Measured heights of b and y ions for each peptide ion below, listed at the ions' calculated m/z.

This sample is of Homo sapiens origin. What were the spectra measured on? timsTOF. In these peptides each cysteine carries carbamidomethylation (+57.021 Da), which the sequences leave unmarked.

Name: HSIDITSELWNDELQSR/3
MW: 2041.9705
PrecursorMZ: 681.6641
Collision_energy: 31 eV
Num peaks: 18
390.210 59 y3
453.209 54 b4
498.753 61 b9 2+
503.294 37 y4
524.246 18 y8 2+
566.293 65 b5
591.793 36 b10 2+
632.336 50 y5
667.341 70 b6
747.363 50 y6
754.373 31 b7
861.406 75 y7
883.416 56 b8
996.500 100 b9
1047.485 23 y8
1182.579 24 b10
1289.612 33 y10
1296.622 23 b11

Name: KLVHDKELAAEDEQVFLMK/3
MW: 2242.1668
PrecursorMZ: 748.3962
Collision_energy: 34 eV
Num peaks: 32
278.153 46 y2
319.191 28 y5 2+
341.255 34 b3
361.221 44 b6 2+
391.237 45 y3
478.314 29 b4
482.285 100 b8 2+
517.803 51 b9 2+
538.306 52 y4
553.322 37 b10 2+
569.776 34 y9 2+
593.341 32 b5
605.295 57 y10 2+
617.843 48 b11 2+
637.374 20 y5
721.436 42 b6
739.878 50 b13 2+
765.433 21 y6
803.907 33 b14 2+
853.441 50 b15 2+
894.475 26 y7
926.976 43 b16 2+
951.967 39 y16 2+
983.518 31 b17 2+
1001.501 12 y17 2+
1009.502 40 y8
1034.599 46 b9
1049.038 46 b18 2+
1105.636 27 b10
1138.545 58 y9
1209.582 45 y10
1280.619 24 y11

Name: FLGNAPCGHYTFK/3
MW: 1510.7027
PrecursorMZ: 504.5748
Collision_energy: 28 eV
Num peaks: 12
395.229 51 y3
456.705 82 y7 2+
503.261 41 b5
505.232 56 y8 2+
540.750 92 y9 2+
558.292 100 y4
626.282 79 y11 2+
695.351 21 y5
752.373 69 y6
817.366 38 b8
912.403 54 y7
1009.456 99 y8

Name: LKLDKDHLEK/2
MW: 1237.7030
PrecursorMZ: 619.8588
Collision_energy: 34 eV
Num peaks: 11
242.186 100 b2
389.239 36 y3
470.297 56 b4
526.298 71 y4
598.392 39 b5
713.419 53 b6
769.420 59 y6
850.478 69 b7
884.447 81 y7
997.531 10 y8
1092.605 39 b9

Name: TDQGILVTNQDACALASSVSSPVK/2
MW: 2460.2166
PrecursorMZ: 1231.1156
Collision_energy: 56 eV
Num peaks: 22
246.181 35 y2
343.234 42 y3
345.140 100 b3
402.162 48 b4
430.266 16 y4
515.246 43 b5
517.298 37 y5
616.366 41 y6
628.330 34 b6
703.398 24 y7
727.398 59 b7
790.430 31 y8
828.446 21 b8
861.468 47 y9
942.489 52 b9
1045.589 16 y11
1070.548 24 b10
1185.575 31 b11
1205.620 25 y12
1256.612 21 b12
1391.683 26 y14
1519.742 12 y15

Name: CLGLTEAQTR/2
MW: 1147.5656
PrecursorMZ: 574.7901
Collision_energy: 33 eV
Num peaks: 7
331.143 82 b3
604.305 25 y5
705.353 89 y6
818.437 100 y7
873.413 43 b8
875.458 79 y8
988.542 37 y9

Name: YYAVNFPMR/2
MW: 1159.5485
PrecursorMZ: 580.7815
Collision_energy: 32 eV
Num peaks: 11
306.159 14 y2
327.134 46 b2
398.171 26 b3
403.212 44 y3
497.239 7 b4
550.281 4 y4
664.324 76 y5
758.351 4 b6
763.392 64 y6
834.429 100 y7
997.492 21 y8

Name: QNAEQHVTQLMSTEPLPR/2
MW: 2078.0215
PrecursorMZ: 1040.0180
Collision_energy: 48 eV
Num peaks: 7
272.172 72 y2
443.188 92 b4
482.309 51 y4
611.351 12 y5
807.374 57 b7
908.422 21 b8
930.471 100 y8